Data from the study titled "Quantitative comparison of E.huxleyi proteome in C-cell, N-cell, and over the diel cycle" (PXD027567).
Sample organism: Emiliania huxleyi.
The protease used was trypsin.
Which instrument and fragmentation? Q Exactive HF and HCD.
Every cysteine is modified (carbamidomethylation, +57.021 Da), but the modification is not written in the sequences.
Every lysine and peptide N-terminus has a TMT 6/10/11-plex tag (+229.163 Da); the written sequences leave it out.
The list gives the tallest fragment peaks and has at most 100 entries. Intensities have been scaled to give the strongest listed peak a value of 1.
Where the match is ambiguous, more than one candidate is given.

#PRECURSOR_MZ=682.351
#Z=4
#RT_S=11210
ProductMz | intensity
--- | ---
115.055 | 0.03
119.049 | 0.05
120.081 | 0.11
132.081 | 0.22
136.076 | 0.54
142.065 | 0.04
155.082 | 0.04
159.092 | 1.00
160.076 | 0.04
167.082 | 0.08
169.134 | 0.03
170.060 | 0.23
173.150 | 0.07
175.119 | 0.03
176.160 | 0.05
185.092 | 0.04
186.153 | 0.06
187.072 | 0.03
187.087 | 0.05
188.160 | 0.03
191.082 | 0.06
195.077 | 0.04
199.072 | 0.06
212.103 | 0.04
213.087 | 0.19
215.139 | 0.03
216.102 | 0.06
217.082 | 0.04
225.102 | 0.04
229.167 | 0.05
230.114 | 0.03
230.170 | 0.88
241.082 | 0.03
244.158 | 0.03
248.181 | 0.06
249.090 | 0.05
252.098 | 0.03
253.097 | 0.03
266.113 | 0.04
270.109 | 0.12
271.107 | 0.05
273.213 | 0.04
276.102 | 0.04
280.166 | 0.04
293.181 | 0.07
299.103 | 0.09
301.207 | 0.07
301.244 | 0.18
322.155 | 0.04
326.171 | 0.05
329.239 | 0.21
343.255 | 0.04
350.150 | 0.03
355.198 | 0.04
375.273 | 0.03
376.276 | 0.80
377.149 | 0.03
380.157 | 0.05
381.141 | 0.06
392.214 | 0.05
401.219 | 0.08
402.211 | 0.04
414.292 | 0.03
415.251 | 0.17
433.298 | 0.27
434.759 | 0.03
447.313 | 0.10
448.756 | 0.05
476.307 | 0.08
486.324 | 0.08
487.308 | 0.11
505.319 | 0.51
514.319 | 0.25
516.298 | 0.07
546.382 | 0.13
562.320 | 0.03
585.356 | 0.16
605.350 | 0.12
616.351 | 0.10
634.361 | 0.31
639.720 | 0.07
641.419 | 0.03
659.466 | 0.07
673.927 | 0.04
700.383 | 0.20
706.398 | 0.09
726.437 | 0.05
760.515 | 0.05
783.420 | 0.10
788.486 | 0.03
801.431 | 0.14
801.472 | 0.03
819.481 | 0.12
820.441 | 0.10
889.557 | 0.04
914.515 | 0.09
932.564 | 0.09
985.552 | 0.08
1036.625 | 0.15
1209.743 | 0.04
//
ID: ANVADTLATM[Oxidation]QGPDLYWEEK (good, 95%)
PTMs: oxidation on M10 | Molecular formula: C115[13C]8H190N26[15N]2O39S | Monoisotopic mass: 2725.3675 Da | Backbone bonds with an ion: 12 of 19 | Neutral mass: 2725.375 Da | Peptide ends: one end was not made by the enzyme | Order not shown by the fragments: T9-Y16
Fragment assignments: imm. W 159.09, tag ion 230.17, y1 376.28, imm. Y 136.08, y2 505.32, y3 634.36, b3 514.32, b5 700.38, int. PD 213.09, b2 415.25, b4 585.36, b6 801.43, int. GPD 270.11, y2-H2O 487.31, y4 820.44, y3-H2O 616.35, b6-H2O 783.42, b7 914.52, a3 486.32, b8 985.55, b1 301.21, int. DT-H2O 199.07, int. PDL 326.17, int. TM[Oxidation] 249.09, y4-NH3²⁺ 402.21, int. M[Oxidation]Q 276.10, a1 273.21, int. YW-CO 322.16, int. PD-CO 185.09, int. GP 155.08, int. DT 217.08, int. AD 187.07, int. TL 215.14, y2-H2O²⁺ 244.16, int. TM[Oxidation]Q 377.15, int. YW 350.15